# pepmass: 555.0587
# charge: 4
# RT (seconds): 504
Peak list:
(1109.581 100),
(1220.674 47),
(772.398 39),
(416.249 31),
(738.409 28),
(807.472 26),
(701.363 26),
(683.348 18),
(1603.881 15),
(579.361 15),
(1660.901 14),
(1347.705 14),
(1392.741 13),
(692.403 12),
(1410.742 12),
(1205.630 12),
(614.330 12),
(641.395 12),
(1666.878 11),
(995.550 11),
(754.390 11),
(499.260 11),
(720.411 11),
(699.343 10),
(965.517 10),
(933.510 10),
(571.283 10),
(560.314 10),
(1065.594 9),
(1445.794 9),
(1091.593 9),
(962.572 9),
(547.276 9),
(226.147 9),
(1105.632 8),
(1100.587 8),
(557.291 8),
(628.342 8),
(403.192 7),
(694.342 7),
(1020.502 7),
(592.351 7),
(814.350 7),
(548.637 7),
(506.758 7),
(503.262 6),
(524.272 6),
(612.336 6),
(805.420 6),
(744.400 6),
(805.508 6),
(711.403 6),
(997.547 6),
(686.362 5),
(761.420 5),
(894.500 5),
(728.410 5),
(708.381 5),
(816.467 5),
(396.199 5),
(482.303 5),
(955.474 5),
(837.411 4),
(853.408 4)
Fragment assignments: 416.249 is y4, 641.395 is y6, 807.472 is y8, 894.500 is y9, 995.550 is y10, 1220.674 is y12, 1445.794 is y14, 1603.881 is y16, 1065.594 is y21++, 614.330 is b6, 701.363 is b7, 772.398 is b8, 997.547 is b10, 1410.742 is b14, 754.390 is b15++, 503.262 is b15+++, 692.403 is y7-H2O, 683.348 is b7-H2O, 1205.630 is b12-NH3, 1392.741 is b14-H2O, 744.400 is a8, 628.342 is internal PKPFSA
Peptide matches:
1. SGPKPFSAPKPQTSPS[Dehydrated]PKPATK (60%)
2. SGPKPFSAPKPQTS[Dehydrated]PSPKPATK (15%)
3. SGPKPFSAPKPQT[Dehydrated]SPSPKPATK (5%)
4. anything else (20%)
The doubt is over which residue is modified.
Protein: Adenylyl cyclase-associated protein 1 (Cap1, P40124); Protein's organism: Mus musculus; Neutral mass: 2216.206 Da

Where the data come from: The sample was taken from Mus musculus. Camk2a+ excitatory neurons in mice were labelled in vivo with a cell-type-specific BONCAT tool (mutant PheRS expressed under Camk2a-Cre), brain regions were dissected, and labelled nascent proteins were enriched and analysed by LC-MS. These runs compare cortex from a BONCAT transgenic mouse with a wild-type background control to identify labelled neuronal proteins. The peptides come from proteins digested with trypsin. Instrument for these spectra: timsTOF Pro.